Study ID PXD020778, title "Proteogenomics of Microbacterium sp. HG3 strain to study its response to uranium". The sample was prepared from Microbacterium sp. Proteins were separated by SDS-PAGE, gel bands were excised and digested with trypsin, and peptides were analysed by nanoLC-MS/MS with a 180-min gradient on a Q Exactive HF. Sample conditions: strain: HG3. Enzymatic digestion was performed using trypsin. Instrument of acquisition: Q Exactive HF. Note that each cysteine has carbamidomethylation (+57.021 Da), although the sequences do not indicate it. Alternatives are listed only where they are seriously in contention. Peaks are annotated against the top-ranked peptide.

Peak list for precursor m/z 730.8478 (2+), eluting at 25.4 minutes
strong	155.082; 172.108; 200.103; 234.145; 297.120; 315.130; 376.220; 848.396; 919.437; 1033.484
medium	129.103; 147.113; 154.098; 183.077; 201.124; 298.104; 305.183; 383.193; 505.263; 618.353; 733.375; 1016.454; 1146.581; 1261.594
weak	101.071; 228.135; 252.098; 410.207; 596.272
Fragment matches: [(147.113, "y1+"), (234.145, "y2+"), (305.183, "y3+"), (376.220, "y4+"), (505.263, "y5+"), (618.353, "y6+"), (733.375, "y7+"), (848.396, "y8+"), (919.437, "y9+"), (1033.484, "y10+"), (1261.594, "y12+"), (200.103, "b2+"), (315.130, "b3+"), (129.103, "y1-H2O+"), (1016.454, "y10-NH3+"), (183.077, "b2-NH3+"), (297.120, "b3-H2O+"), (298.104, "b3-NH3+"), (410.207, "b4-H2O+"), (596.272, "b6-NH3+"), (101.071, "a1+"), (172.108, "a2+"), (228.135, "int. LN")]
Suggested sequence: QADLNAN[+0.9840]DIEAASK, probability 99%
Modifications: deamidation on N7
Chemical formula: C59H97N17O26
Monoisotopic mass: 1459.6791 Da
Error: +1.4 ppm
Bonds covered: 12 of 13
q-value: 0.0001